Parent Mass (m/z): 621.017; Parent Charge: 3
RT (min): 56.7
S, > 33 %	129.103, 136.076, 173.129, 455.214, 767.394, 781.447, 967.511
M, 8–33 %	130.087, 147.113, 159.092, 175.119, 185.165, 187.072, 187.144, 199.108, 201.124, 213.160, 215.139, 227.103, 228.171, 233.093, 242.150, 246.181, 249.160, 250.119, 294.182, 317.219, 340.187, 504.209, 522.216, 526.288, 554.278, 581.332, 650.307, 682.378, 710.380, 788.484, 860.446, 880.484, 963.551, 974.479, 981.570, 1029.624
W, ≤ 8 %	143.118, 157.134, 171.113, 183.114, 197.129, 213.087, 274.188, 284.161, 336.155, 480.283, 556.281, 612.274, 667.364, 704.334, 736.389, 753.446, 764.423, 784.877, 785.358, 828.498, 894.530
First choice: VKPEIDVISIGETYAVK
Estimated confidence: firm
Competing matches: none
Explained intensity: 69%; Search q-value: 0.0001; Precursor neutral mass: 1860.029 Da; Order taken from the database: V1-K2, P3-D6
Marked peaks: 129.103 y1-18; 130.087 y1-17; 136.076 immonium Y; 143.118 int(IG-28); 147.113 y1; 171.113 int(IG); 173.129 int(IS-28); 183.114 int(IS-18); 185.165 int(VI-28); 187.072 int(GE); 199.108 int(PE-28); 201.124 int(IS); 213.160 int(VI); 227.103 int(PE); 228.171 b2; 246.181 y2; 317.219 y3; 336.155 int(TYA); 340.187 int(PEI); 455.214 int(PEID); 480.283 y4; 581.332 y5; 667.364 int(PEIDVI); 682.378 b6; 710.380 y6; 764.423 b7-17; 767.394 y7; 781.447 b7; 880.484 y8; 894.530 b8; 963.551 b9-18; 967.511 y9; 981.570 b9

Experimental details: Enzyme used for proteolysis: trypsin. Fragmentation technique: HCD.